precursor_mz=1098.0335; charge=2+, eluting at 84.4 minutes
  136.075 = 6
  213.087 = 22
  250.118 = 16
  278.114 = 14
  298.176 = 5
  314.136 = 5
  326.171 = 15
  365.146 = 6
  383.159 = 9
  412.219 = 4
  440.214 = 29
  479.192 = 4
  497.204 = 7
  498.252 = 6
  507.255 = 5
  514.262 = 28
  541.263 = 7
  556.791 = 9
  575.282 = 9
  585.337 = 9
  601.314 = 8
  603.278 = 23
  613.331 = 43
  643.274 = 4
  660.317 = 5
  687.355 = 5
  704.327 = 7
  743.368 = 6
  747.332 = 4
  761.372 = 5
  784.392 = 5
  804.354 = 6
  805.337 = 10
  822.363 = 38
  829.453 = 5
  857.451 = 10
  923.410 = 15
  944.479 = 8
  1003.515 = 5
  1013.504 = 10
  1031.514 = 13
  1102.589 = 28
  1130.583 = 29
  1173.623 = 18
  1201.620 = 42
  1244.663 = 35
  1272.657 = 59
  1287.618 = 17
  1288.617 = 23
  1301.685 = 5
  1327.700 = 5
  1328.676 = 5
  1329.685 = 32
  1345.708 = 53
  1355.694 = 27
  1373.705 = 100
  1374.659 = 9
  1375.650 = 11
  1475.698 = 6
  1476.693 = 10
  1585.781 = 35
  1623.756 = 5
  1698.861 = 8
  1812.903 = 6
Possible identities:
  ERVEVPFSSVAATPDINYGSG: 99%
Molecular formula: C96H147N25O34 | Calculated monoisotopic mass: 2194.0542 Da | Mass error: -0.8 ppm | Bond coverage: 12 of 20 | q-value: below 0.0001 | Protein match: Plastid division protein PDV2 (KIW84_075564, A0A9D4VVP6) | Species: Pisum sativum | Measured neutral mass: 2194.052 Da | Order not fixed by the main ion series: E1-E4, P6-F7, P14-D15, Y18-G21
Interpreted peaks: 383.159 (y4) | 497.204 (y5) | 822.363 (y8) | 923.410 (y9) | 514.262 (b4) | 613.331 (b5) | 857.451 (b7) | 944.479 (b8) | 1031.514 (b9) | 1130.583 (b10) | 1201.620 (b11) | 601.314 (b11(2+)) | 1272.657 (b12) | 1373.705 (b13) | 687.355 (b13(2+)) | 1585.781 (b15) | 1698.861 (b16) | 1812.903 (b17) | 365.146 (y4-H2O) | 479.192 (y5-H2O) | 804.354 (y8-H2O) | 805.337 (y8-NH3) | 1013.504 (b9-H2O) | 556.791 (b10-H2O(2+)) | 1355.694 (b13-H2O) | 784.392 (b15-H2O(2+)) | 585.337 (a5) | 829.453 (a7) | 1003.515 (a9) | 1102.589 (a10) | 1173.623 (a11) | 1244.663 (a12) | 1345.708 (a13) | 213.087 (internal-PD) | 250.118 (internal-NY-CO) | 278.114 (internal-NY) | 314.136 (internal-TPD) | 326.171 (internal-EVP) | 440.214 (internal-PDIN) | 603.278 (internal-PDINY) | 136.075 (Imm-Y)

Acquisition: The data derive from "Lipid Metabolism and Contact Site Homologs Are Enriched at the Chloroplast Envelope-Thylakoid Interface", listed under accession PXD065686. The sample material stems from Lathyrus oleraceus. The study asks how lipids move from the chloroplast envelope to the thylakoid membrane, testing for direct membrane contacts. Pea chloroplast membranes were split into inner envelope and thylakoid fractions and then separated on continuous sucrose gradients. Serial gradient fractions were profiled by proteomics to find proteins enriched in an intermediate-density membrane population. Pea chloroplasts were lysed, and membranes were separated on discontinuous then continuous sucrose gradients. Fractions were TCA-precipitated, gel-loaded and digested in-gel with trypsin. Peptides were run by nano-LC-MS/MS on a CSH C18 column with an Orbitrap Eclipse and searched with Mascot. Experimental condition: material: chloroplast membrane fraction; extract: sucrose gradient membrane fraction, in-gel tryptic digest. Enzyme: trypsin. MS instrument: Orbitrap Eclipse.